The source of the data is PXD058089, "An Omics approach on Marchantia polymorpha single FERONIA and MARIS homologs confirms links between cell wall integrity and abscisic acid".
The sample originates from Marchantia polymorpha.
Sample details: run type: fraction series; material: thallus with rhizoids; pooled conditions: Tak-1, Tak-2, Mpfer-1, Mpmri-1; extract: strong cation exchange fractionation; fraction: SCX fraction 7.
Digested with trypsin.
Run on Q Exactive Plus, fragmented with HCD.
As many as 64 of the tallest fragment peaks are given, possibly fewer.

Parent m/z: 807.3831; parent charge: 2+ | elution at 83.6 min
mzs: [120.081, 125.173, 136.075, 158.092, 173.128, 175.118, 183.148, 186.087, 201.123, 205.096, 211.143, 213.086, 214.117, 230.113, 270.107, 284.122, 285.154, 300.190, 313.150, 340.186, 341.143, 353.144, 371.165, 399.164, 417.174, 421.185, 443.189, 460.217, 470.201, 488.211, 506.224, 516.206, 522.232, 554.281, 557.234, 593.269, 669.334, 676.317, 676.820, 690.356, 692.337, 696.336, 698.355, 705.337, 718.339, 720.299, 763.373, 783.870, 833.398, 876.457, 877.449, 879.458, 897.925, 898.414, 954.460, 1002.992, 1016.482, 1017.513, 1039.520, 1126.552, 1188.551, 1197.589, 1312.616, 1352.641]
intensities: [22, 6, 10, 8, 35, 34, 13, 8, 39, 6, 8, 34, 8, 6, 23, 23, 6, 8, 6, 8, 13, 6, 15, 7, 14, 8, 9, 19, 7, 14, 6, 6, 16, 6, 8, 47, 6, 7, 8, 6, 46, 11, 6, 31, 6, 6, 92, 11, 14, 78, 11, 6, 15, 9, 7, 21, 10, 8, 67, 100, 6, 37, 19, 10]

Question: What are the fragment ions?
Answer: {"imm(F)": 120.081, "imm(Y)": 136.075, "y1-NH3": 158.092, "y1": 175.118, "b2": 205.096, "int. PD": 213.086, "int. GPD": 270.107, "int. PDA": 284.122, "int. GPDA": 341.143, "b4-H2O": 399.164, "b4": 417.174, "y3": 421.185, "a5": 460.217, "b5-H2O": 470.201, "b5": 488.211, "y4": 522.232, "b6-H2O": 557.234, "y5": 593.269, "y6": 692.337, "y13-H2O++": 696.336, "y13++": 705.337, "b7-H2O": 720.299, "y7": 763.373, "y8": 876.457, "y9": 1039.520, "y10": 1126.552, "y11": 1197.589, "y12": 1312.616}

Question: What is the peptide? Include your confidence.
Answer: FGPDASYLAVATMDR (confidence 0.99)

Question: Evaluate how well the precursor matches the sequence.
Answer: The theoretical value, m/z 807.3850, yields a relative error of -2.4 ppm.

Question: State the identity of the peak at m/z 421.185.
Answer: The peak at m/z 421.185 is assigned to y3, which represents the last 3 residues (MDR), charge 1+.

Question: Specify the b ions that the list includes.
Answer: b2, b4 and b5.